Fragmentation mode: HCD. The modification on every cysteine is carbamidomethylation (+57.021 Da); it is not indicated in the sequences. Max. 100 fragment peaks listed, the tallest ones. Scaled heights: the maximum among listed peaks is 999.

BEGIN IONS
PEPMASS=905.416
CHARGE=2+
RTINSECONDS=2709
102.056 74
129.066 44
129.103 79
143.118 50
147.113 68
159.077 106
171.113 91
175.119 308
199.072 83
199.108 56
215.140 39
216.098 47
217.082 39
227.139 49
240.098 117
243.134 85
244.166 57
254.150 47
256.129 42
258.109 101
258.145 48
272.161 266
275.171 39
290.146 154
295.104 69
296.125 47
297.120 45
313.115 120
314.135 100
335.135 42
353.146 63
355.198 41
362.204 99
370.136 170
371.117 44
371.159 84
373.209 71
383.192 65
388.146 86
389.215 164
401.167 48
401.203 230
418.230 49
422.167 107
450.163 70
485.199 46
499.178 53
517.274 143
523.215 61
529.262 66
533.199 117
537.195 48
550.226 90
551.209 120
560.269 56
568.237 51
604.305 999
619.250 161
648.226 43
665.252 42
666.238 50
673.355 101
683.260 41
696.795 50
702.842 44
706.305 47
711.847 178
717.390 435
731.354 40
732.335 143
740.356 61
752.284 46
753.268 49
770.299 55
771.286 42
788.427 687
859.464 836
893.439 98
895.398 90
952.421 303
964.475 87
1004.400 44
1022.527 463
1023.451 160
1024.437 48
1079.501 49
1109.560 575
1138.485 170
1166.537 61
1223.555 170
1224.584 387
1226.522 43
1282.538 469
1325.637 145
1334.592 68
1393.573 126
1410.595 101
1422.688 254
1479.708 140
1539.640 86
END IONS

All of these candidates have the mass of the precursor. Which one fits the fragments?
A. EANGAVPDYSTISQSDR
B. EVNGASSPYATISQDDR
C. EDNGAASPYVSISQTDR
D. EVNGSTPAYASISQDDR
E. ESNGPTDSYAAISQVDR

E
Series b and y, matched ions: 3 for A, 2 for B, 2 for C, 2 for D and 19 for E.

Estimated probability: 99%
Peak identities: 102.056 (a1+); 171.113 (int PT-CO); 175.119 (y1+); 199.072 (b2-H2O+); 199.108 (int PT); 216.098 (int SQ); 217.082 (b2+); 254.150 (int AIS-H2O); 256.129 (int GPT); 272.161 (int AIS); 290.146 (y2+); 296.125 (int PTD-H2O); 313.115 (b3-H2O+); 314.135 (int PTD); 370.136 (b4-H2O+); 371.117 (b4-NH3+); 371.159 (int GPTD); 388.146 (b4+); 389.215 (y3+); 401.167 (int PTDS); 485.199 (b5+); 517.274 (y4+); 568.237 (b6-H2O+); 604.305 (y5+); 683.260 (b7-H2O+); 702.842 (y13-H2O++); 711.847 (y13++); 717.390 (y6+); 731.354 (y14-H2O++); 740.356 (y14++); 770.299 (b8-H2O+); 771.286 (b8-NH3+); 788.427 (y7+); 859.464 (y8+); 1004.400 (b10-H2O+); 1022.527 (y9+); 1109.560 (y10+); 1224.584 (y11+); 1325.637 (y12+); 1422.688 (y13+); 1479.708 (y14+)